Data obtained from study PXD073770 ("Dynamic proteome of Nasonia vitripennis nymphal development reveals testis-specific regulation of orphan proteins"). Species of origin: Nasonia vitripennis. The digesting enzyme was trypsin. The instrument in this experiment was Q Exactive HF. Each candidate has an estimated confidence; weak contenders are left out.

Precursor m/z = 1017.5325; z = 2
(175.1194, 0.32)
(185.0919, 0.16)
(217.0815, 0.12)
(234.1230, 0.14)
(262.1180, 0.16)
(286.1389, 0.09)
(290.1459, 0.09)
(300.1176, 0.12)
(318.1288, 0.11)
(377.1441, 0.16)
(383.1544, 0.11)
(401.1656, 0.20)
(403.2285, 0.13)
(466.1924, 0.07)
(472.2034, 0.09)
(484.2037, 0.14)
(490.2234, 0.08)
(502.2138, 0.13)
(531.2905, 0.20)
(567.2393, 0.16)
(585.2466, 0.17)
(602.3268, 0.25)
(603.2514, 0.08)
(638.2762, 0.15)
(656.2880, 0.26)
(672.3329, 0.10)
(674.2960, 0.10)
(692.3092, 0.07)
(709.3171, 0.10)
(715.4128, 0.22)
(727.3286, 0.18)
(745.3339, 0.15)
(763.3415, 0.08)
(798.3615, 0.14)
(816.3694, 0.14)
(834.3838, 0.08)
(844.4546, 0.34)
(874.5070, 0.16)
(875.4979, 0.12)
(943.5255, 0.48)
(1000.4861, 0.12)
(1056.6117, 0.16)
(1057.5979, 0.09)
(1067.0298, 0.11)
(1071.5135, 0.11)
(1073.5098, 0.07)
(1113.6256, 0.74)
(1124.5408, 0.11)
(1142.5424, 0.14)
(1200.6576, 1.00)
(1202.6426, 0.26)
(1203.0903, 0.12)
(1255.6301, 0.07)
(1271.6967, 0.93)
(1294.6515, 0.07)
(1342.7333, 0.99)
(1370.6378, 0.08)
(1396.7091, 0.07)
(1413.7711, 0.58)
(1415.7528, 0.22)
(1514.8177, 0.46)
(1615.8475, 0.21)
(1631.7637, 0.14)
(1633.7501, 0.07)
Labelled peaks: 175.1194 y1 +R, 290.1459 y2 +D, 403.2285 y3 +L, 531.2905 y4 +Q, 602.3268 y5 +A, 715.4128 y6 +L, 844.4546 y7 +E, 943.5255 y8 +V, 1056.6117 y9 +I, 1113.6256 y10 +G, 1200.6576 y11 +S, 1271.6967 y12 +A, 1342.7333 y13 +A, 1413.7711 y14 +A, 1514.8177 y15 +T, 1615.8475 y16 +T, 217.0815 b2 +SE, 318.1288 b3 +T, 692.3092 b7, 763.3415 b8 +A, 834.3838 b9 +A, 300.1176 b3-18, 401.1656 b4-18, 502.2138 b5-18, 674.2960 b7-18, 745.3339 b8-18, 816.3694 b9-18, 1073.5098 b12-18
Candidate sequences: {"SETTTTAAASGIVELAQLDR": "90%"}
Formula: C84H144N24O34; Precursor error: +11.2 ppm; Bonds covered: 18 of 19; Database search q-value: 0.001; From protein: SCP domain-containing protein (A0A7M7H7A7); Position in protein: 163-182